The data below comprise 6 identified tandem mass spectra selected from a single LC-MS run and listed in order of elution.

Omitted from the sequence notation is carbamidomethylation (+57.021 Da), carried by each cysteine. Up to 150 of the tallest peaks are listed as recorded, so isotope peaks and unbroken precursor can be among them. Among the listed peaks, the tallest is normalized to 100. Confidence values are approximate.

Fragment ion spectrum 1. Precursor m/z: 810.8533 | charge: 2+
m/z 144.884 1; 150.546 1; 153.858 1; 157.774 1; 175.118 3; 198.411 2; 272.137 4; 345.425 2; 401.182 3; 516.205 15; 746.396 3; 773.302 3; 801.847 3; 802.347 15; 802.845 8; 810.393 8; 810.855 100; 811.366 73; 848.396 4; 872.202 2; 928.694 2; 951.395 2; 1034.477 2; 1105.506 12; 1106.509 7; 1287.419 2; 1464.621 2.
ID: RDEDAGEGIQCSQR, 0.99
Precursor error: -2.3 ppm
Share of listed intensity explained: 64%
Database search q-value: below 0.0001
Peak annotations: y(1) (175.118), b(2) (272.137), b(3) (401.182), b(4) (516.205), b(7) (773.302), parent-H2O++ (801.847), parent-NH3++ (802.347), parent-NH3++ isotope (802.845), parent++ (810.855), y(7) (848.396), y(9) (1034.477), y(10) (1105.506), y(10) isotope (1106.509), y(13) (1464.621)

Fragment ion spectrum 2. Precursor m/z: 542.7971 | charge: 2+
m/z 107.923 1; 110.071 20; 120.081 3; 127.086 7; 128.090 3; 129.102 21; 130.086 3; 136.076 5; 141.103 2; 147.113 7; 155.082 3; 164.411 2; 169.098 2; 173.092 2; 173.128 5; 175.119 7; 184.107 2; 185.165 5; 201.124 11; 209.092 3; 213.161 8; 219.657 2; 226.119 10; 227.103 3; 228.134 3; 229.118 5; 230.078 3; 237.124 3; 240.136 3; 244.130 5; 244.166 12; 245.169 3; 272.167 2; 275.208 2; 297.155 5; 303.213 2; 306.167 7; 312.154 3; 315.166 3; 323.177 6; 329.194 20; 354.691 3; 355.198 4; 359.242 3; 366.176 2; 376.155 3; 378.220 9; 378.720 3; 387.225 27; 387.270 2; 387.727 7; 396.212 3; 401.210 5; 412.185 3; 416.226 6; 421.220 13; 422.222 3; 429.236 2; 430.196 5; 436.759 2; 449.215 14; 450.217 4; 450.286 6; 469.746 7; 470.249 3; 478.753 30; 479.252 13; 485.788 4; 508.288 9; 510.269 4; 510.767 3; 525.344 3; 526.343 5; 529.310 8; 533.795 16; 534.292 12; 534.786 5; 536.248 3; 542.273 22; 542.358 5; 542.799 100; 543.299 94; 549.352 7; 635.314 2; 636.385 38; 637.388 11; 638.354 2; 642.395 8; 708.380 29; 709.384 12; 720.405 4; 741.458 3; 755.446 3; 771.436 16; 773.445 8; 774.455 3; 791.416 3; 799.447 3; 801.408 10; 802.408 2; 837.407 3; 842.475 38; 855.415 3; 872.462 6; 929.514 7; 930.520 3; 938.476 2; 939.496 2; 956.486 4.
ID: [-17.0265]-QTVHSVFRK, 0.99
Precursor error: -2.7 ppm
Share of listed intensity explained: 49%
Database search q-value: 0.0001
Peak annotations: H immonium (110.071), F immonium (120.081), y(1)-H2O (129.102), y(1)-NH3 (130.086), y(1) (147.113), y(2) (303.213), b(3) (312.154), y(6)-H2O++ (378.220), y(6)-H2O++ isotope (378.720), y(6)++ (387.225), y(6)++ isotope (387.727), a(4) (421.220), a(4) isotope (422.222), y(7)++ (436.759), b(4) (449.215), b(4) isotope (450.217), y(3) (450.286), b(8)++ (469.746), b(8)++ isotope (470.249), parent-H2O++ (533.795), parent-H2O++ isotope (534.292), b(5) (536.248), parent++ (542.799), parent++ isotope (543.299), y(4) (549.352), b(6) (635.314), y(5) (636.385), y(5) isotope (637.388), y(6) (773.445), y(6) isotope (774.455), b(8) (938.476)
Likely interfering peptide: DLM[+15.9949]PHDLAR/2 at m/z 542.26, with y(1) (175.119), b(2) (229.118), y(3) (359.242), b(3) (376.155), y(6) (708.380), y(7) (855.415)

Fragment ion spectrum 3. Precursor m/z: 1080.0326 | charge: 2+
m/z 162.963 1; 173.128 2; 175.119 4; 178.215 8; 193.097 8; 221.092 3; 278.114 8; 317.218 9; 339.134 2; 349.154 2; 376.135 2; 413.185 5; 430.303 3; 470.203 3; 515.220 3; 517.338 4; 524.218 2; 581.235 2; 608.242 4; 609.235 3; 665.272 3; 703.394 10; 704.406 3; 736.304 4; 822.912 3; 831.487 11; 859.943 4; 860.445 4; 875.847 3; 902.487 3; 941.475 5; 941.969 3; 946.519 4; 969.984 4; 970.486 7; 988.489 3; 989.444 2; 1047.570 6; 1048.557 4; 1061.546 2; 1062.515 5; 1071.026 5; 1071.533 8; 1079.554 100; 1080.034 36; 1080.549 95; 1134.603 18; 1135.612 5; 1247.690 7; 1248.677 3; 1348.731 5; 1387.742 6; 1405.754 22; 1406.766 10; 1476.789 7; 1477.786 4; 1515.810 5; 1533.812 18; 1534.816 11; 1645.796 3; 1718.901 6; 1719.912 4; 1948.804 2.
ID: GYGYGQGAGTLSTDKGESLGIK, 0.99
Precursor error: -1.7 ppm
Share of listed intensity explained: 51%
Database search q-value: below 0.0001
Peak annotations: a(2) (193.097), b(2) (221.092), b(3) (278.114), y(3) (317.218), y(4) (430.303), y(5) (517.338), b(6)-H2O (608.242), b(6)-NH3 (609.235), b(7)-H2O (665.272), y(7) (703.394), b(8)-H2O (736.304), y(8) (831.487), y(18)++ (859.943), y(18)++ isotope (860.445), y(19)++ (941.475), y(19)++ isotope (941.969), y(9) (946.519), y(20)++ (969.984), y(20)++ isotope (970.486), y(10) (1047.570), parent-H2O++ (1071.026), parent-H2O++ isotope (1071.533), parent++ (1080.034), y(11) (1134.603), y(11) isotope (1135.612), y(12) (1247.690), y(13) (1348.731), y(14)-H2O (1387.742), y(14) (1405.754), y(14) isotope (1406.766), y(15) (1476.789), y(15) isotope (1477.786), y(16)-H2O (1515.810), y(16) (1533.812), y(16) isotope (1534.816), y(18) (1718.901), y(18) isotope (1719.912)

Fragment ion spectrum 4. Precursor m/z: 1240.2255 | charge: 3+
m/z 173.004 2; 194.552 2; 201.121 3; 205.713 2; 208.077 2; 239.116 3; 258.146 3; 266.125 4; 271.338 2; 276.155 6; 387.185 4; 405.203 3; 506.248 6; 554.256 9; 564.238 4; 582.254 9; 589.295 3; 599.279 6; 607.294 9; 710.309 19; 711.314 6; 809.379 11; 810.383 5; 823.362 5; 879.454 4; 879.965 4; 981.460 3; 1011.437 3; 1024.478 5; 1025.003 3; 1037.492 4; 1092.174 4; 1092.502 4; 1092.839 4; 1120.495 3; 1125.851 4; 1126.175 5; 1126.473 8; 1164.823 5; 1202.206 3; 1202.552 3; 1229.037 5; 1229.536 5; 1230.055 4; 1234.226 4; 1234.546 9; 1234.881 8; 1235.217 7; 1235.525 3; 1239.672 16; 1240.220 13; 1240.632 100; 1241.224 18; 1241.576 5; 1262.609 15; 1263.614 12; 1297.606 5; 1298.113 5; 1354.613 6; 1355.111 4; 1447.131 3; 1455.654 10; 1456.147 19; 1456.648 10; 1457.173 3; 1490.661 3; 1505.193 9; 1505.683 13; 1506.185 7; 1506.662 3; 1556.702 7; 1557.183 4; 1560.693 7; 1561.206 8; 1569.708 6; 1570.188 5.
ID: DLDTHQVSDDLSETDISNEARDPQTLTDTTEEK, 0.90
Precursor error: -1.8 ppm
Share of listed intensity explained: 53%
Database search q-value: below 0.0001
Peak annotations: a(2) (201.121), TH internal (239.116), y(2)-H2O (258.146), HQ internal (266.125), y(2) (276.155), y(3)-H2O (387.185), y(3) (405.203), y(4) (506.248), a(5) (554.256), b(5)-H2O (564.238), b(5) (582.254), y(5) (607.294), b(6) (710.309), b(6) isotope (711.314), b(7) (809.379), b(7) isotope (810.383), y(7) (823.362), b(9) (1011.437), y(18)++ (1024.478), y(9) (1037.492), y(30)+++ (1125.851), y(30)+++ isotope (1126.175), b(10) (1126.473), b(22)++ (1229.037), b(22)++ isotope (1229.536), parent-H2O+++ (1234.226), parent+++ (1240.220), y(11) (1262.609), y(11) isotope (1263.614), y(24)++ (1354.613), y(24)++ isotope (1355.111), y(26)-NH3++ (1447.131), y(26)++ (1455.654), y(26)++ isotope (1456.147), y(26)++ 2nd isotope (1456.648), b(27)-NH3++ (1490.661), y(27)++ (1505.193), y(27)++ isotope (1505.683), y(27)++ 2nd isotope (1506.185), b(14) (1556.702), y(28)-NH3++ (1560.693), y(28)-NH3++ isotope (1561.206)

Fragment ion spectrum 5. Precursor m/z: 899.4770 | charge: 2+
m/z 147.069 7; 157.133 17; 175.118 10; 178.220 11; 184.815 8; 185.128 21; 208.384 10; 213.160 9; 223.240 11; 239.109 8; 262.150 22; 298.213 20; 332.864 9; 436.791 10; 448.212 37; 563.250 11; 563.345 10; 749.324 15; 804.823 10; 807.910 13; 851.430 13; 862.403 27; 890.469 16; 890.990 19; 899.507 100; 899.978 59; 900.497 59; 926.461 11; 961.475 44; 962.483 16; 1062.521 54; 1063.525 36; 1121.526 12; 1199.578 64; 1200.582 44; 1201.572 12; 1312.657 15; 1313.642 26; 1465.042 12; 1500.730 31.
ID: ALLSTLHTVLWDGESR, 0.99
Precursor error: -1.5 ppm
Share of listed intensity explained: 54%
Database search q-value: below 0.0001
Peak annotations: a(2) (157.133), y(1) (175.118), b(2) (185.128), VL internal (213.160), y(2) (262.150), b(3) (298.213), y(4) (448.212), y(5) (563.250), y(6) (749.324), y(7) (862.403), parent-H2O++ (890.469), y(8) (961.475), y(8) isotope (962.483), y(9) (1062.521), y(9) isotope (1063.525), y(10) (1199.578), y(10) isotope (1200.582), y(11) (1312.657), y(13) (1500.730)

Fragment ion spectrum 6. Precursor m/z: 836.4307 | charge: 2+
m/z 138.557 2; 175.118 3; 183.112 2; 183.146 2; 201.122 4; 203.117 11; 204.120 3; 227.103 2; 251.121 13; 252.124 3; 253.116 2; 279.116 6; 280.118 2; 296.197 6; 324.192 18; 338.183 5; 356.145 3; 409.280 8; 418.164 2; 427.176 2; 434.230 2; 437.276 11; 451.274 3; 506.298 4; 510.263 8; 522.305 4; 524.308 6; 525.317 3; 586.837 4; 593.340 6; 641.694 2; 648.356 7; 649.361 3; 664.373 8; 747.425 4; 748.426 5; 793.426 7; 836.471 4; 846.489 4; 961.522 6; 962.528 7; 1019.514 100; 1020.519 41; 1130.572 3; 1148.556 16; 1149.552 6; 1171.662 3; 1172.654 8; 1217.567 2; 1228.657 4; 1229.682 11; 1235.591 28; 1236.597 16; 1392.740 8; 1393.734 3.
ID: [-17.0265]-QVLLSEPEEAAALYR, 0.99
Precursor error: -2.8 ppm
Share of listed intensity explained: 69%
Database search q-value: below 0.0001
Peak annotations: y(1) (175.118), a(2) (183.112), LS internal (201.122), EP internal (227.103), a(3) (296.197), b(3) (324.192), y(2) (338.183), EPE internal (356.145), a(4) (409.280), b(4) (437.276), b(5)-H2O (506.298), y(9)++ (510.263), y(4) (522.305), b(5) (524.308), y(5) (593.340), y(6) (664.373), y(7) (793.426), y(9) (1019.514), y(9) isotope (1020.519), y(10) (1148.556), y(10) isotope (1149.552), y(11)-H2O (1217.567), y(11) (1235.591), y(11) isotope (1236.597)
Likely interfering peptide: FMYGPLDVVTLTGEK/2 at m/z 835.43, with b(2) (279.116), y(6) (648.356), y(7) (747.425), y(8) (846.489), y(9) (961.522), y(11) (1171.662)

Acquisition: Source organism: Homo sapiens. Experimental condition: material: retinal pigment epithelium, organelle-enriched fraction; clinical group: no AMD (Minnesota Grading System stage 1). Proteins were proteolysed with trypsin. Spectra from Orbitrap Fusion Lumos.